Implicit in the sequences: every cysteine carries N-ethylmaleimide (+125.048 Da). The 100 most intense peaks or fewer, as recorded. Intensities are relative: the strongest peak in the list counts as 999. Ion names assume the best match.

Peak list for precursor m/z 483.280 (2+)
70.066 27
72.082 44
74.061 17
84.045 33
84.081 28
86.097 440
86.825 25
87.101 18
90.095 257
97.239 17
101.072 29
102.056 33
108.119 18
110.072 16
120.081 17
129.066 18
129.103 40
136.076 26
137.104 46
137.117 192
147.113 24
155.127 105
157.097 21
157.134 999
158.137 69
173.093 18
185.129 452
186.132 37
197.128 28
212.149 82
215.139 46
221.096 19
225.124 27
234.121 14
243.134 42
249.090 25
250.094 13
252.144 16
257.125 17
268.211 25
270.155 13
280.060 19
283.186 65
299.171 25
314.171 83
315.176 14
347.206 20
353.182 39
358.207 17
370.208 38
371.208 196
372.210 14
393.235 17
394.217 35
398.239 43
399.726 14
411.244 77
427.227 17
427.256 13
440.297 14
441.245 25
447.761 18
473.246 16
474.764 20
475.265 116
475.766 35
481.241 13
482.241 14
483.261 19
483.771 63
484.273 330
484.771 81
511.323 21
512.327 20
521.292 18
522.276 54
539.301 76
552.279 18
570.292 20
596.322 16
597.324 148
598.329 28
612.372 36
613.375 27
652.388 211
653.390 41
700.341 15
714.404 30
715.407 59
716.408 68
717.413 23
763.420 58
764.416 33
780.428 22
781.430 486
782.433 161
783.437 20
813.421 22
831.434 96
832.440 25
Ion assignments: 84.045 (immonium E-H2O), 86.097 (immonium L/I), 87.101 (immonium L/I M+1), 101.072 (immonium Q), 102.056 (immonium E), 129.066 (int(AG)), 137.117 (y1-H2O), 155.127 (y1), 157.134 (a2), 158.137 (a2 M+1), 185.129 (b2), 186.132 (b2 M+1), 212.149 (y2), 215.139 (int(IE-CO)), 225.124 (int(IE-H2O)), 243.134 (int(IE)), 257.125 (int(QQ)), 270.155 (y5 2+), 283.186 (y3), 314.171 (b3), 315.176 (b3 M+1), 370.208 (int(LQQ)), 393.235 (y4-H2O), 394.217 (y4-NH3), 411.244 (y4), 427.256 (b4), 441.245 (int(LQQA)), 447.761 (y8 2+), 474.764 (parent-NH3 2+), 522.276 (y5-NH3), 539.301 (y5), 652.388 (y6), 653.390 (y6 M+1), 763.420 (y7-H2O), 781.430 (y7), 782.433 (y7 M+1), 783.437 (y7 M+2)
Candidates, best first:
1. AIELQQAGK[Label:13C(6)15N(2)], probability 0.99
Modified residues: a heavy SILAC label on K9; Calculated monoisotopic mass: 964.5433 Da; Intensity explained: 61%; Organism: Drosophila melanogaster; Observed mass: 964.545 Da; Order not shown by the fragments: none

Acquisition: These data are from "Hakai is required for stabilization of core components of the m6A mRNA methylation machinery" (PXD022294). The sample analysed here came from Drosophila melanogaster. Recorded for this sample: strain: S2R+; material: cells; silac mix: Hakai knockdown (heavy) vs lacZ control knockdown (light), forward. The digesting enzyme was trypsin. Fragment spectra were generated by HCD and measured on Q Exactive Plus.